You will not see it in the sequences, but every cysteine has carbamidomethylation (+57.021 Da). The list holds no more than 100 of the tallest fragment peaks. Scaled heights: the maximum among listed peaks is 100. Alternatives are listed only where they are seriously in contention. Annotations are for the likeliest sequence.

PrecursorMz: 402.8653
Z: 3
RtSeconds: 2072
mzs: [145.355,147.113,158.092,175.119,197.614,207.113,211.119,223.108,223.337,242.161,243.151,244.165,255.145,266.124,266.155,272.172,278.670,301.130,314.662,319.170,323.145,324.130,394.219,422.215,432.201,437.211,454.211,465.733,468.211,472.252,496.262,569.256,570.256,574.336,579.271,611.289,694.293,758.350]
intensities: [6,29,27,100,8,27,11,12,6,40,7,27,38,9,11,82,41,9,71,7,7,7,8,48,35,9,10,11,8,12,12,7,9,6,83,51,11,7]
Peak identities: y1 = 175.119, y4 = 579.271, y2 = 272.172, b5²⁺ = 314.662, b5-NH3 = 611.289, y2-NH3 = 255.145, y3 = 432.201, y1-NH3 = 158.092, b4-NH3 = 496.262, b2-NH3 = 211.119, y5 = 694.293, b7²⁺ = 468.211
Hits:
1) ARREDFCPR	0.99
Modified residues: only the fixed ones; Chemical formula: C49H79N19O15S; Theoretical neutral mass: 1205.5724 Da; Error: +1.4 ppm; Share of listed intensity explained: 58%; Backbone bonds with an ion: 5 of 8; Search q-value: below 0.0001; Protein: Nonsense-mediated mRNA decay factor SMG9 (SMG9, Q9H0W8); Location: 374-382; Organism: Homo sapiens; Neutral mass: 1205.574 Da; Stretches of unproven order: A1-E4

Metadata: Organism: Homo sapiens. Experimental condition: material: primary meningeal cells; extract: tryptic digest, total proteome. The sample was digested using trypsin. Tandem mass spectra were obtained on Q Exactive HF.